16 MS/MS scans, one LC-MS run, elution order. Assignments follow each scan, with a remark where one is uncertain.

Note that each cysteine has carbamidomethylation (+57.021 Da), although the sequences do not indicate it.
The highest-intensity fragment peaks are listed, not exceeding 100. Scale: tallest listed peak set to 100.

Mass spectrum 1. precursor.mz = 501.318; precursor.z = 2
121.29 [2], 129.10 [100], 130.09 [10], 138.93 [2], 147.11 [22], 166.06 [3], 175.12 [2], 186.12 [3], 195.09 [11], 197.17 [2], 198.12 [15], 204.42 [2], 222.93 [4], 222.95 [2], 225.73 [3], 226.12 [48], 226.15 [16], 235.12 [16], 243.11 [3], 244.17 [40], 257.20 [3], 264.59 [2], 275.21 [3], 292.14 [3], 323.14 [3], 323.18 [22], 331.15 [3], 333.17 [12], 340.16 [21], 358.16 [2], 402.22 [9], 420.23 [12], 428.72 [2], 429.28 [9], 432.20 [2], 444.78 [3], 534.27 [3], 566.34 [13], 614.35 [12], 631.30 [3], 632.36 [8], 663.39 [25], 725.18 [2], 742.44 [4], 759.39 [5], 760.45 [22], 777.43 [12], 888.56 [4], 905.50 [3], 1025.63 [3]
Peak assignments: no assignments
Peptide: no confident match

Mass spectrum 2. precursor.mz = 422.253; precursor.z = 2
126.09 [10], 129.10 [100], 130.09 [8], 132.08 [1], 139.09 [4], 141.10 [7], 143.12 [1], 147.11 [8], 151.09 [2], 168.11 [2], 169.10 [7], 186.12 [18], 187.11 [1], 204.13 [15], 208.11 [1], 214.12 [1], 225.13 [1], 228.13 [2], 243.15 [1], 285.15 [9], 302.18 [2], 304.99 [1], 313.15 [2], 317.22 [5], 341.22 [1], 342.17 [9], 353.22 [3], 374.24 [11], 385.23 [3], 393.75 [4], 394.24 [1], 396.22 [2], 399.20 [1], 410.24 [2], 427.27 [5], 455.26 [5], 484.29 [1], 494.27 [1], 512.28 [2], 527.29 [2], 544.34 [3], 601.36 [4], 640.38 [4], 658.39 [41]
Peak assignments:
  147.11 y1
  204.13 y2
  601.36 y6
  243.15 b2
  484.29 b4
  640.38 b6
  129.10 y1-H2O
  130.09 y1-NH3
  186.12 y2-H2O
  187.11 y2-NH3
  225.13 b2-H2O
Peptide: KNIQVGGK
ID confidence: fair
Other candidates: RLGAELGK, speculative

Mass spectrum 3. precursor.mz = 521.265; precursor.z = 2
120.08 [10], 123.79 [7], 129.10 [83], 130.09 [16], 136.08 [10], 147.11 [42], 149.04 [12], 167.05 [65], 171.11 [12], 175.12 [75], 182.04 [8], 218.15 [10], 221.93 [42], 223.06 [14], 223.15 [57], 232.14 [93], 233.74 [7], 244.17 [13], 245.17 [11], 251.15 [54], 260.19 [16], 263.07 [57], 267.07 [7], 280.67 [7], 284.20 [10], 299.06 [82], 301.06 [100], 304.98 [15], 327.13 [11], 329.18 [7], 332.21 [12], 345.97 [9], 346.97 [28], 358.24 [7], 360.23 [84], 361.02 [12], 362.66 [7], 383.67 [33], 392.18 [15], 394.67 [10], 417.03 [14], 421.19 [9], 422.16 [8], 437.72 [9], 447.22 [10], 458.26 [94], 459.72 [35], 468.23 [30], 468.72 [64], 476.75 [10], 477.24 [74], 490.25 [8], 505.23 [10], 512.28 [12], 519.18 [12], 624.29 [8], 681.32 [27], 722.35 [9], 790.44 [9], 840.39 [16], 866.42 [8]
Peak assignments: no assignments
Peptide: unidentified

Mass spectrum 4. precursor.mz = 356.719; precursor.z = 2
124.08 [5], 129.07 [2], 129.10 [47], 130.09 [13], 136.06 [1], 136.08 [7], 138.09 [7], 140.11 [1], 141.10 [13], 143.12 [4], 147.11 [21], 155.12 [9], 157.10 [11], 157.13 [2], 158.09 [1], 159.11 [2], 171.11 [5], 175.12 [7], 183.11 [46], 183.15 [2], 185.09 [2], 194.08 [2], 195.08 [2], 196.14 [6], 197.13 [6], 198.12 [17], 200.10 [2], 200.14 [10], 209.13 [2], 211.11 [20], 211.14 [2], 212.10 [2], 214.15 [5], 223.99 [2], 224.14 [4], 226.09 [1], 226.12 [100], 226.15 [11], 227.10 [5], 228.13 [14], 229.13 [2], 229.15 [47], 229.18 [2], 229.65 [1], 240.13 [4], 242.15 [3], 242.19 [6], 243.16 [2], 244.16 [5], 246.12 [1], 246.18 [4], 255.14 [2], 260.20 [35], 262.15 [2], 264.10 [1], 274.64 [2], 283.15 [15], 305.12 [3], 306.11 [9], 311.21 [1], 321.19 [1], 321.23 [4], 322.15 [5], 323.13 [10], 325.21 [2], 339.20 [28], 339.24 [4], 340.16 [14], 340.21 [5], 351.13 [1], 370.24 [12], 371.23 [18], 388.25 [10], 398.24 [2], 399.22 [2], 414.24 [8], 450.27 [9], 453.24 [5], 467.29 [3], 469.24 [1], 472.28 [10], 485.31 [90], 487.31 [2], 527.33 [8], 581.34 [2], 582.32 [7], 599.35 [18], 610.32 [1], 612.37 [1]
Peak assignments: no assignments
Peptide: unknown

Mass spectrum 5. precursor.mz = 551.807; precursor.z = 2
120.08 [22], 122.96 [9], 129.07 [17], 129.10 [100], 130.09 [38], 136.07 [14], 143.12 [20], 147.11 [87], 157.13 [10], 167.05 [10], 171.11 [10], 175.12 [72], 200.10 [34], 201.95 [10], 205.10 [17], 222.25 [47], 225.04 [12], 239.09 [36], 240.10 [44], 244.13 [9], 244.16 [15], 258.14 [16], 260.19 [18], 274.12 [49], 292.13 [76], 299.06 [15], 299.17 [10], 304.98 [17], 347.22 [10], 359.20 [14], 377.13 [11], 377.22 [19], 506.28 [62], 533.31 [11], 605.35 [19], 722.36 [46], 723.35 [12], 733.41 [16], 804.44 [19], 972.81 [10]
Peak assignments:
  147.11 y1
  260.19 y2
  359.20 y6++
  804.44 y7
  200.10 b2
  299.17 b3
  129.10 y1-H2O
  130.09 y1-NH3
  258.14 internal-AVS
Peptide: QAVSDLQTLK
ID confidence: fair

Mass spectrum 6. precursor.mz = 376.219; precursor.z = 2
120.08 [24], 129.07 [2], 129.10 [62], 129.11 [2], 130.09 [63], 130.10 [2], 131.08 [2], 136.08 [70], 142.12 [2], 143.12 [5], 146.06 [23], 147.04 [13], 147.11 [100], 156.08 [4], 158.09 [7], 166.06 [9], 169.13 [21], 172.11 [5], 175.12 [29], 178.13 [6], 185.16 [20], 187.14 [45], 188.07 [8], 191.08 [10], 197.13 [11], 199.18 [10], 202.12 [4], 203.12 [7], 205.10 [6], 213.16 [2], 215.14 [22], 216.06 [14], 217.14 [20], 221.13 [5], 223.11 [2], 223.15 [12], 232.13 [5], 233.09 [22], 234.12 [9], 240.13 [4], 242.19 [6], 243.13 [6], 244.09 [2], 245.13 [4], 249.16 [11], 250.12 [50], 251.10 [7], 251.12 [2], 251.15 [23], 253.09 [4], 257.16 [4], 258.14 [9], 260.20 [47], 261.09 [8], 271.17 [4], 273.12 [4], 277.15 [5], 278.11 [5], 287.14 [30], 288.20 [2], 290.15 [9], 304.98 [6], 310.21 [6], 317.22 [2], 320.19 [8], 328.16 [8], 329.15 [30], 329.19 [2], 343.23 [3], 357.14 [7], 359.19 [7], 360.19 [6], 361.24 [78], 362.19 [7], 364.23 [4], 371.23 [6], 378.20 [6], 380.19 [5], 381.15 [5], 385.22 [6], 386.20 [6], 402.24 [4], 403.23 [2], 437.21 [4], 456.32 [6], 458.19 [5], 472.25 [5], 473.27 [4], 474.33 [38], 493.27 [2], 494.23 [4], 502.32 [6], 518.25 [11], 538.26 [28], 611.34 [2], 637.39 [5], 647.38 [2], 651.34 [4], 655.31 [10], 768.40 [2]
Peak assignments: no assignments
Peptide: unknown

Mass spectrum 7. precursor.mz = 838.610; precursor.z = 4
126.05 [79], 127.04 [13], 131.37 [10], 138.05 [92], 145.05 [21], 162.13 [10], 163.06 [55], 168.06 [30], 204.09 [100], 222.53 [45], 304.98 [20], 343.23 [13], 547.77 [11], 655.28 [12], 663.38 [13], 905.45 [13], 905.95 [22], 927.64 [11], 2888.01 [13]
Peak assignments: no assignments
Peptide: unknown

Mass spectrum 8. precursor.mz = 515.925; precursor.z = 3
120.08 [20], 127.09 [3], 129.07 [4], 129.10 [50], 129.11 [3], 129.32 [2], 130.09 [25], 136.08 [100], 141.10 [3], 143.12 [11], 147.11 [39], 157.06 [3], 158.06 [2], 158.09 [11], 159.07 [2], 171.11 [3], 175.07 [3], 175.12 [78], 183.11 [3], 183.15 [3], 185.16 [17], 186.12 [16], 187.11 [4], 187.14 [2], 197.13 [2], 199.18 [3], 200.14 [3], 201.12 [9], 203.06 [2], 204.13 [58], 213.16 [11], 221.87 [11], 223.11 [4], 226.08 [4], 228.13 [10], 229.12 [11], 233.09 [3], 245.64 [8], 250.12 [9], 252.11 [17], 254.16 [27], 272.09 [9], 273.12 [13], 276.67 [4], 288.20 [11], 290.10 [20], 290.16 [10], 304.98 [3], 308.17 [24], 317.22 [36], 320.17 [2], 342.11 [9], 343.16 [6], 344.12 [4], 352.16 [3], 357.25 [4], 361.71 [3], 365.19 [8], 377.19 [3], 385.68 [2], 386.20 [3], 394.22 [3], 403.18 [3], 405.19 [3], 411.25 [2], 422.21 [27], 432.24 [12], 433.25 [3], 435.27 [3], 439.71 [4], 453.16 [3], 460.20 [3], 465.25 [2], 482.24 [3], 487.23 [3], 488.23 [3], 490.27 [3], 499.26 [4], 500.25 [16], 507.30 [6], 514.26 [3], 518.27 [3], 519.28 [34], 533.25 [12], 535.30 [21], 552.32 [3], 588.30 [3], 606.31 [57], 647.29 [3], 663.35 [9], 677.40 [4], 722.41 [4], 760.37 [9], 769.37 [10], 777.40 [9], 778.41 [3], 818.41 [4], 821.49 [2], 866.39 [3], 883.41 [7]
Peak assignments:
  147.11 y1
  204.13 y2
  317.22 y3
  432.24 y4
  519.28 y5
  606.31 y6
  769.37 y7
  883.41 y8
  171.11 b2
  308.17 b3
  422.21 b4
  535.30 b5
  663.35 b6
  777.40 b7
  129.10 y1-H2O
  130.09 y1-NH3
  186.12 y2-H2O
  187.11 y2-NH3
  588.30 y6-H2O
  866.39 y8-NH3
  290.16 b3-H2O
  405.19 b4-NH3
  518.27 b5-NH3
  760.37 b7-NH3
  143.12 a2
  394.22 a4
  507.30 a5
  157.06 internal-SS-H2O
  175.07 internal-SS
  200.14 internal-NL-CO
  201.12 internal-DL-CO
  203.06 internal-SD
  228.13 internal-NL
  229.12 internal-DL
  252.11 internal-HN
  272.09 internal-SSD-H2O
  290.10 internal-SSD
  365.19 internal-LHN
  403.18 internal-SSDL
  453.16 internal-YSSD
  136.08 immonium Y
Peptide: GLHNLQNYSSDLGK
ID confidence: firm

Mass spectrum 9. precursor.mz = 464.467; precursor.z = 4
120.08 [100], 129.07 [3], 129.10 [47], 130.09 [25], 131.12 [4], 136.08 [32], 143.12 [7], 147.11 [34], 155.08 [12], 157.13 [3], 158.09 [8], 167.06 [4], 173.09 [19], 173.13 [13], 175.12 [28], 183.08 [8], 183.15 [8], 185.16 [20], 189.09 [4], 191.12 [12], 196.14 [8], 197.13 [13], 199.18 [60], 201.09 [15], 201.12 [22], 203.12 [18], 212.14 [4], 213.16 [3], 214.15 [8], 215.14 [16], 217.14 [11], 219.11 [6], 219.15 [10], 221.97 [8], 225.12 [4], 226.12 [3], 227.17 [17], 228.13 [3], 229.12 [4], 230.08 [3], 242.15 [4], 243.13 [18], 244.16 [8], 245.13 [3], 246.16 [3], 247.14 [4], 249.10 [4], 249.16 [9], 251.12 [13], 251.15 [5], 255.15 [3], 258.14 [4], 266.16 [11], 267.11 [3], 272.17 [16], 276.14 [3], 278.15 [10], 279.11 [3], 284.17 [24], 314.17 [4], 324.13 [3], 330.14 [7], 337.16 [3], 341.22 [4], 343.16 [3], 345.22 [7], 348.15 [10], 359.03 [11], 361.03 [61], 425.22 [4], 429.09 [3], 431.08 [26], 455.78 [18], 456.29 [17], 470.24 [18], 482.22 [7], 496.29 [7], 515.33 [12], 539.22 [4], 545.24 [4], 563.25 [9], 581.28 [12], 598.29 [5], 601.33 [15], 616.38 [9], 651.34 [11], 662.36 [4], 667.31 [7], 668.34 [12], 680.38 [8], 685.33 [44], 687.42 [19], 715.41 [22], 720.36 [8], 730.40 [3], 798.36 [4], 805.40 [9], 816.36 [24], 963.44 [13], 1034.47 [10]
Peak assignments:
  147.11 y1
  278.15 y2
  425.22 y3
  668.34 y6
  805.40 y7
  581.28 y10++
  276.14 b2
  563.25 b5
  129.10 y1-H2O
  130.09 y1-NH3
  212.14 b2-CH4SO
  545.24 b5-H2O
  120.08 immonium F
Peptide: M[+15.9949]KGETMDLQHGSVFMK
ID confidence: good
Further peaks fit a co-eluting peptide: IIEAFMSQGEHK [z=3] - b2 227.17, y2 284.17, y4 470.24, y5 598.29, y6 685.33, y7 816.36, y8 963.44, y9 1034.47

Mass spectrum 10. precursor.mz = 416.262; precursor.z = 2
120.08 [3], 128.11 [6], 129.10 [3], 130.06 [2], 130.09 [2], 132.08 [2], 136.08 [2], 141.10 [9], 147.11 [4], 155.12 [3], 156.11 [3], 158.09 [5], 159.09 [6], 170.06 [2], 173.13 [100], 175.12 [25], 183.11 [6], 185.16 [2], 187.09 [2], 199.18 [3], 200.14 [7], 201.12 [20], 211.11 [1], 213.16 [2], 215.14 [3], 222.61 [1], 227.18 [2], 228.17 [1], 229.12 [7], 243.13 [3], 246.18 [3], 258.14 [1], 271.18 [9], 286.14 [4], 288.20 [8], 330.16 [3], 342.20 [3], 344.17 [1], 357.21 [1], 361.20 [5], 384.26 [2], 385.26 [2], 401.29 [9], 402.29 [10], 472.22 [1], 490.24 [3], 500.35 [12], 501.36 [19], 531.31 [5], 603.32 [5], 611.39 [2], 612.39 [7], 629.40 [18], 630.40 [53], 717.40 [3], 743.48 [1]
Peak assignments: no assignments
Peptide: not identified

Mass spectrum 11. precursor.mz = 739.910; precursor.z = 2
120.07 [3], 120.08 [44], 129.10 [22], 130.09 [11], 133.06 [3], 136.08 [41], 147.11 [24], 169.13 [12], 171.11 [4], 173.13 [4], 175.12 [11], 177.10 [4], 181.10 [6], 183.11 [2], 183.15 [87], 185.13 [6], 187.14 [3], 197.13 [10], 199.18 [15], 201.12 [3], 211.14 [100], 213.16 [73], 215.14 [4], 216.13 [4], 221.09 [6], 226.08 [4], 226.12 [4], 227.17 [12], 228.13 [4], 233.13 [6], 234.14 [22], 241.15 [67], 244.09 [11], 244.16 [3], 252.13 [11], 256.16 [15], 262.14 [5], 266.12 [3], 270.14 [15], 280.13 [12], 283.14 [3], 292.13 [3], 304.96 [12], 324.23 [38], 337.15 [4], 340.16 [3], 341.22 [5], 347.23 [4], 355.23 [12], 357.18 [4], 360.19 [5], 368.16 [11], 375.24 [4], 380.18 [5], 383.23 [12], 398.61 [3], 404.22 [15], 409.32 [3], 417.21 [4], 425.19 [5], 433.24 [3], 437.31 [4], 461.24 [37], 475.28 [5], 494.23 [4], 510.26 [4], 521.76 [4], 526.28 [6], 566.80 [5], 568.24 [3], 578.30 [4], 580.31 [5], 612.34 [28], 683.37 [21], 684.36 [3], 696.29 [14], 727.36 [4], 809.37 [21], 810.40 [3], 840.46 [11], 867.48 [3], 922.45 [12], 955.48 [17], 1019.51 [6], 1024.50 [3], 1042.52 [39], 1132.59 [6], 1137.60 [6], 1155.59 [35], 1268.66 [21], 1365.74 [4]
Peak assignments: no assignments
Peptide: unknown

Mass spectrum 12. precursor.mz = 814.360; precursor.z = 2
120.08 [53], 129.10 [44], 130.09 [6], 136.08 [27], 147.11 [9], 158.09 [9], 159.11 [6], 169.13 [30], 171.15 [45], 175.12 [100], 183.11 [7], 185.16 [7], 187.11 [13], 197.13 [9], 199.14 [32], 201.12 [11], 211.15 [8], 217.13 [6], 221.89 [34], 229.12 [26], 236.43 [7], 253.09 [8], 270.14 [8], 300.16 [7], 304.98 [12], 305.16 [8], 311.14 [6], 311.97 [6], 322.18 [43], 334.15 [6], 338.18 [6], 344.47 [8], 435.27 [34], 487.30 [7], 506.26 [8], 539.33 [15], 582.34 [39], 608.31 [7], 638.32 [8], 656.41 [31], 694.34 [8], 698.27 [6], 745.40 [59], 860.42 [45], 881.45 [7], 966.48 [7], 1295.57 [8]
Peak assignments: no assignments
Peptide: no reliable match

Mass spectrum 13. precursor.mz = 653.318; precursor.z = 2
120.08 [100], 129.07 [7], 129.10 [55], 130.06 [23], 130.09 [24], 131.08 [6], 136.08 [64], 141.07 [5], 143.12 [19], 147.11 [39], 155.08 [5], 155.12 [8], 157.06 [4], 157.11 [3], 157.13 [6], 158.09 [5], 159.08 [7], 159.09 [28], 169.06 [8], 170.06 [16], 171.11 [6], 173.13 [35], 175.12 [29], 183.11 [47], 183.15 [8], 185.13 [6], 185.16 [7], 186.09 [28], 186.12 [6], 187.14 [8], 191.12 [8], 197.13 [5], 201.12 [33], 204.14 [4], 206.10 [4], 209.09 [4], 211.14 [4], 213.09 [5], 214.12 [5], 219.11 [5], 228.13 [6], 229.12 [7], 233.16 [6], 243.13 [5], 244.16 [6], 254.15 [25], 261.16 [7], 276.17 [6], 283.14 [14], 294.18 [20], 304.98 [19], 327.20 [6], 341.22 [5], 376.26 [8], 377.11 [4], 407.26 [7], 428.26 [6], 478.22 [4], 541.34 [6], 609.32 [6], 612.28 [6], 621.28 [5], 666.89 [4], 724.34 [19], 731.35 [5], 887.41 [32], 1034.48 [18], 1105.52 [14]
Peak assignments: no assignments
Peptide: unidentified

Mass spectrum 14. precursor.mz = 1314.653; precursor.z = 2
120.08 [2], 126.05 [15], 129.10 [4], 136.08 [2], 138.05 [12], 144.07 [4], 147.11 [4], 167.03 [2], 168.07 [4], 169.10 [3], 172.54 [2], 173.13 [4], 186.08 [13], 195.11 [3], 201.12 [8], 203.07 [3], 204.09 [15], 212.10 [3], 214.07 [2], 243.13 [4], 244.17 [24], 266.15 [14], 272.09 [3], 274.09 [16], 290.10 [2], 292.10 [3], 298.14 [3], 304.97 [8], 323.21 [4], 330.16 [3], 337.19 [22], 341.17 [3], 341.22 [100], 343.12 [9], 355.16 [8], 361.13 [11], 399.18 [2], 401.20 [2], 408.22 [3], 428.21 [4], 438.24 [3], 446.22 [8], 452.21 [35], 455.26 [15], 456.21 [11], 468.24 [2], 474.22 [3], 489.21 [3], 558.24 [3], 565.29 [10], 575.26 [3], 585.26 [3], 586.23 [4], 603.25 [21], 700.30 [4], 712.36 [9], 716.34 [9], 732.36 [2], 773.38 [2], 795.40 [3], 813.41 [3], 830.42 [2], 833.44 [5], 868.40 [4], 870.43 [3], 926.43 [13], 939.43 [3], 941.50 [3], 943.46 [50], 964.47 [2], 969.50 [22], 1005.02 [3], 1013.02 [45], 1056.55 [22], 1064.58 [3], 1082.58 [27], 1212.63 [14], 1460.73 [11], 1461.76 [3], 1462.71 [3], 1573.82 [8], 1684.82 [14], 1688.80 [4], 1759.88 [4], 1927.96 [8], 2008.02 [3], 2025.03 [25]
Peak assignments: no assignments
Peptide: not identified

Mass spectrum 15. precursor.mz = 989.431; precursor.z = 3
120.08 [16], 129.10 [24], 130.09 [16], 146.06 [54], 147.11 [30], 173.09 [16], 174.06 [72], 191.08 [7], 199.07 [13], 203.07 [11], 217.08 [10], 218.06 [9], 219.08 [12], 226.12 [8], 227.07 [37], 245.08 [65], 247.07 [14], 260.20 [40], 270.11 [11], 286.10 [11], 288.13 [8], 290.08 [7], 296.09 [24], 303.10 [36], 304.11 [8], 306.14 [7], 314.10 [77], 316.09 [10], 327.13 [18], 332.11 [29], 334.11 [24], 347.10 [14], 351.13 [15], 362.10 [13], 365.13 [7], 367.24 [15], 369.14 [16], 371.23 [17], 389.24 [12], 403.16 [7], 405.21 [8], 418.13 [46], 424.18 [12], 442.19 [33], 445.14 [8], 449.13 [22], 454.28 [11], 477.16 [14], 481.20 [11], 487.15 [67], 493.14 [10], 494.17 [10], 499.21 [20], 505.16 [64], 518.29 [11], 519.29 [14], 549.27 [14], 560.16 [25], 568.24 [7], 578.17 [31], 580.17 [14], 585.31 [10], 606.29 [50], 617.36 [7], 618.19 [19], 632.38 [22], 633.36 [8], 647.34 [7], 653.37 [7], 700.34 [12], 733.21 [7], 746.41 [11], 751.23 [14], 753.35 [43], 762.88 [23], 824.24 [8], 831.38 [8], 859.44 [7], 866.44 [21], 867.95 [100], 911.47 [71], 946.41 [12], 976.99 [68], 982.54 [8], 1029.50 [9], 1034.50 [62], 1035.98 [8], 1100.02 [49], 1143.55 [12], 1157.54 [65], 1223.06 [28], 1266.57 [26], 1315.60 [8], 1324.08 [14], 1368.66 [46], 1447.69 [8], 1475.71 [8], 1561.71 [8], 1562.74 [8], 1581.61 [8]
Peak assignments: no assignments
Peptide: unknown

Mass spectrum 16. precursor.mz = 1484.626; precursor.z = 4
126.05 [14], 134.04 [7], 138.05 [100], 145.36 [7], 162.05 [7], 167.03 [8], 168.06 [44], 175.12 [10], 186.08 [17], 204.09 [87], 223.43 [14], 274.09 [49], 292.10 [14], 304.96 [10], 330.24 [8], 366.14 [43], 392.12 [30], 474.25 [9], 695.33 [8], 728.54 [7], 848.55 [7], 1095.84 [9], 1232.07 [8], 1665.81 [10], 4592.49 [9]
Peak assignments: no assignments
Peptide: unassigned

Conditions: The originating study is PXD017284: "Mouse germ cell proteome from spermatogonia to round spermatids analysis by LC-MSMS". Source species: Mus musculus. Sample conditions: material: male germ cells; fraction: fraction 3. Protein digestion was performed with trypsin. Instrument: Q Exactive HF, HCD.